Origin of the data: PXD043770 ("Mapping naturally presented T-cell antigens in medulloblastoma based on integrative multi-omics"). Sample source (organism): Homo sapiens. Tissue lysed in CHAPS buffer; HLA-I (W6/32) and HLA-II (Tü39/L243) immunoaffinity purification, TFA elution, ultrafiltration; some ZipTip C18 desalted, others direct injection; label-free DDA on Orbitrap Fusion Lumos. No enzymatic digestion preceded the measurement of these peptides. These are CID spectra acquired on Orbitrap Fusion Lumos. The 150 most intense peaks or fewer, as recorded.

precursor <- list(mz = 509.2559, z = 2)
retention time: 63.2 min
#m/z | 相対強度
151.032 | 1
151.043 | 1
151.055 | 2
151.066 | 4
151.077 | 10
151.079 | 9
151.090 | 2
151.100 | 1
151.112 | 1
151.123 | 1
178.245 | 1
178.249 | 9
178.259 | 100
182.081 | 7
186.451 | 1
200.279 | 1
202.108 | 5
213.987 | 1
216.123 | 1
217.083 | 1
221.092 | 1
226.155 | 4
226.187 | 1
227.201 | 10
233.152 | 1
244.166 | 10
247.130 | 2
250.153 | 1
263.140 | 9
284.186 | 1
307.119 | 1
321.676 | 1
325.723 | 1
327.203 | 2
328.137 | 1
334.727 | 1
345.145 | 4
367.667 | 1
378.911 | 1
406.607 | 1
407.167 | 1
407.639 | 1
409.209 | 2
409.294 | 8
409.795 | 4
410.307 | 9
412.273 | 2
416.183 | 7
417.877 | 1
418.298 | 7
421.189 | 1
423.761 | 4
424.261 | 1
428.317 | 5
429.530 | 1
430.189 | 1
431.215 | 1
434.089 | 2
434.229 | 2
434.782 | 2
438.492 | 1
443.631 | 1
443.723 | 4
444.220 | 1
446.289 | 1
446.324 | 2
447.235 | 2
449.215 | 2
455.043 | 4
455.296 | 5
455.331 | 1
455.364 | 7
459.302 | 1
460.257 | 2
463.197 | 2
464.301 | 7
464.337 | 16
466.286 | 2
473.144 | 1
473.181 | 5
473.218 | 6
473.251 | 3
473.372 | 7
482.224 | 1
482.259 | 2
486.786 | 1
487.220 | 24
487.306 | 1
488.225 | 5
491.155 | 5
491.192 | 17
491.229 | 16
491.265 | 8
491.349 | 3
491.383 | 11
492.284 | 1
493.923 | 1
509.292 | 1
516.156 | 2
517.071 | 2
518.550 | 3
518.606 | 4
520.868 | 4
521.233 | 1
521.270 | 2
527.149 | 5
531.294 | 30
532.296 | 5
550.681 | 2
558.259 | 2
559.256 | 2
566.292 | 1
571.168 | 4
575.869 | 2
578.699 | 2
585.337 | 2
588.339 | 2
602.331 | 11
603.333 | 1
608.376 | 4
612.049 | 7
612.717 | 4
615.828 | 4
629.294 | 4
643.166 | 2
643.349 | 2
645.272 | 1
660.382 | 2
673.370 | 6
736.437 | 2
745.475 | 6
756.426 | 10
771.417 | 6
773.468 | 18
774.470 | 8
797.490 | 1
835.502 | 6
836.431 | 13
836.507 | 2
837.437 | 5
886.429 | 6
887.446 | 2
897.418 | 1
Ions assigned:
y(1) +Y: 182.081
y(2) +Y: 345.145
y(3) +A: 416.183
y(4) +A: 487.220
y(5) +A: 558.259
y(6) +A: 629.294
b(5): 460.257
b(6) +A: 531.294
b(7) +A: 602.331
b(8) +A: 673.370
b(9) +Y: 836.431
y(4) M+1: 488.225
b(6) M+1: 532.296
b(7) M+1: 603.333
b(9) M+1: 837.437
Sequence: FAAVAAAAYY
Match confidence: 99%
Modified residues: none | Formula: C50H68N10O13 | Theoretical neutral mass: 1016.4967 Da | Mass error: +0.5 ppm | Explained intensity: 19% | Bonds covered: 6 of 9 | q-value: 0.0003 | Protein's organism: Homo sapiens | Precursor neutral mass: 1016.497 Da | Order taken from the database: F1-V4